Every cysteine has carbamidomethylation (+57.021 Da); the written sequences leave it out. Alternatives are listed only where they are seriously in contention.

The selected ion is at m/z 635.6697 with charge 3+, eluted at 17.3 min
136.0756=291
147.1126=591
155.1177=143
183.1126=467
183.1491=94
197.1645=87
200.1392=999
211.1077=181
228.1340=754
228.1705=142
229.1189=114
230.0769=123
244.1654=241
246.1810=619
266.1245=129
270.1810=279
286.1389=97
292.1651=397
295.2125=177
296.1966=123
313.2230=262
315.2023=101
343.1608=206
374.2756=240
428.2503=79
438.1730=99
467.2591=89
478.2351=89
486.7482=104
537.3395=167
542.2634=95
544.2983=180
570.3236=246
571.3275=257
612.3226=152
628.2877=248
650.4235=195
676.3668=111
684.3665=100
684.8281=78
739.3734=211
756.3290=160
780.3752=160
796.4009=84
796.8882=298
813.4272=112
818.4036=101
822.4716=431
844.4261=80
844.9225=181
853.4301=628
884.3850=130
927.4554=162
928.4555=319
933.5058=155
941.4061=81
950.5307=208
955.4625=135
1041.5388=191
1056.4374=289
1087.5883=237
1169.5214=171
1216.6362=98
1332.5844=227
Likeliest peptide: AKLDNFEHQGDIYKVK [firm]
Mods: none
Elemental formula: C86H133N23O26
Calculated monoisotopic mass: 1903.9792 Da
Bonds covered: 12 of 15
Precursor neutral mass: 1903.987 Da
Residues whose order the peaks leave open: A1-K2, N5-F6, G10-D11
Explained peaks: 147.1126 = y1+ | 246.1810 = y2+ | 374.2756 = y3+ | 537.3395 = y4+ | 650.4235 = y5+ | 822.4716 = y7+ | 950.5307 = y8+ | 1087.5883 = y9+ | 544.2983 = y9++ | 1216.6362 = y10+ | 739.3734 = y12++ | 796.8882 = y13++ | 853.4301 = y14++ | 200.1392 = b2+ | 313.2230 = b3+ | 428.2503 = b4+ | 818.4036 = b7+ | 955.4625 = b8+ | 478.2351 = b8++ | 542.2634 = b9++ | 628.2877 = b11++ | 684.8281 = b12++ | 228.1705 = y2-H2O+ | 933.5058 = y8-NH3+ | 467.2591 = y8-NH3++ | 844.4261 = y14-H2O++ | 844.9225 = y14-NH3++ | 183.1126 = b2-NH3+ | 295.2125 = b3-H2O+ | 296.1966 = b3-NH3+ | 229.1189 = internal LD | 230.0769 = internal DN | 266.1245 = internal HQ | 286.1389 = internal GDI | 292.1651 = internal YK | 343.1608 = internal LDN | 438.1730 = internal HQGD | 136.0756 = imm Y

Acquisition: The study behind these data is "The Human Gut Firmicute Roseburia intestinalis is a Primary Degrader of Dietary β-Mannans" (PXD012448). In terms of species, the sample is from Roseburia intestinalis L1-82. The sample was digested using trypsin. Spectra were acquired by HCD fragmentation; the instrument was Q Exactive.